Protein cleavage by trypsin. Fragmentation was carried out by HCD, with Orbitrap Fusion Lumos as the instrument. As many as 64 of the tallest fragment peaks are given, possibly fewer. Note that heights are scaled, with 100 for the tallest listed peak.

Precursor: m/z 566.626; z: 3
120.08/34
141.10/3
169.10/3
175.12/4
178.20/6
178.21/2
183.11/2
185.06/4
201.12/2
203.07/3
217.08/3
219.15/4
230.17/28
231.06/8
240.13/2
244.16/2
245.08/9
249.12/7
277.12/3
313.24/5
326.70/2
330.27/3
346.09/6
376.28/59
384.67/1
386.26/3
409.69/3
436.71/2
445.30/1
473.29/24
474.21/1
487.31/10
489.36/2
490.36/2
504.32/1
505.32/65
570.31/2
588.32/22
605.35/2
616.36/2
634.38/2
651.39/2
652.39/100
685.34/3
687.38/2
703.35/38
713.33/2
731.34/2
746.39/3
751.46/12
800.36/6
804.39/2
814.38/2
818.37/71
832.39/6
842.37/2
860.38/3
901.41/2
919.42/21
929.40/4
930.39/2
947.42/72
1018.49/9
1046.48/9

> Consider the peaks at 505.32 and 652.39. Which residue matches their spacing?
A gap of 147.07 fits phenylalanine (F), residue mass 147.07.

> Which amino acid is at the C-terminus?
It is lysine (K).

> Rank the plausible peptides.
DK[+229.1629]DDDEVFEK[+229.1629] (confidence 99%)

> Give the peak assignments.
120.08: Imm-F, 203.07: DD-CO internal, 217.08: DE-CO internal, 230.17: intact tag, 231.06: DD internal, 244.16: y2-H2O++, 245.08: DE internal, 249.12: FE-CO internal, 277.12: FE internal, 326.70: y3++, 346.09: DDD internal, 376.28: y1, 409.69: b5++, 445.30: a2, 473.29: b2, 474.21: b6++, 487.31: y2-H2O, 505.32: y2, 570.31: b3-H2O, 588.32: b3, 634.38: y3-H2O, 652.39: y3, 685.34: b4-H2O, 703.35: b4, 751.46: y4, 800.36: b5-H2O, 818.37: b5, 919.42: a6, 929.40: b6-H2O, 930.39: b6-NH3, 947.42: b6, 1018.49: a7, 1046.48: b7

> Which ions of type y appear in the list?
y1, y2, y3 and y4.

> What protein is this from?
Eukaryotic translation initiation factor 4 gamma 1 (Eif4g1, Q6NZJ6), residues 858 to 867.

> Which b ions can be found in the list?
b2, b3, b4, b5, b6 and b7.